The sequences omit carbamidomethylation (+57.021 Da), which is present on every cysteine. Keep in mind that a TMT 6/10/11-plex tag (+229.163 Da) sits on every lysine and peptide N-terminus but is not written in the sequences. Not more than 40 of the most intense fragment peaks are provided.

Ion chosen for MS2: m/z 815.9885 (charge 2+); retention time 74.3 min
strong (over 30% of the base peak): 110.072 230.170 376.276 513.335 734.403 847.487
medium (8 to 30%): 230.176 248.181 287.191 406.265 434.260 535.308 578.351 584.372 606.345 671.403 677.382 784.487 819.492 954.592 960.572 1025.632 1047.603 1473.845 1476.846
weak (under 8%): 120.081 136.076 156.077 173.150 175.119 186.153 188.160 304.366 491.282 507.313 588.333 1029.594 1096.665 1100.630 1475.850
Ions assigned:
- Imm-H, 110.072
- Imm-F, 120.081
- whole tag, 230.170
- b(1), 287.191
- y(1), 376.276
- a(2), 406.265
- b(2), 434.260
- a(3), 507.313
- y(2), 513.335
- b(3), 535.308
- a(4), 578.351
- y(3), 584.372
- b(4)-H2O, 588.333
- b(4), 606.345
- y(4), 671.403
- b(5), 677.382
- b(6), 734.403
- y(5), 784.487
- a(7), 819.492
- b(7), 847.487
- y(7), 954.592
- b(8), 960.572
- y(8), 1025.632
- b(9)-H2O, 1029.594
- b(9), 1047.603
- y(9), 1096.665
- b(10)-H2O, 1100.630
Candidate peptides:
#1 GFTAAGILSAHK - 99%
Elemental formula: C69[13C]8H125N17[15N]2O19
Monoisotopic mass: 1629.9608 Da
Cleavages seen: 11 of 11
Protein: Pyrroline-5-carboxylate reductase 2 (PYCR2, Q96C36)
Position in protein: 18-29
Measured neutral mass: 1629.962 Da
Order not shown by the fragments: none

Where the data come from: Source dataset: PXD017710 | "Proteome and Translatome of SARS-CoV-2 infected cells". The biological material was derived from Homo sapiens. Recorded for this sample: run type: fraction series; material: cells; fraction: 8. The proteins underwent trypsin digestion. Spectra from Q Exactive HF, fragmentation method HCD.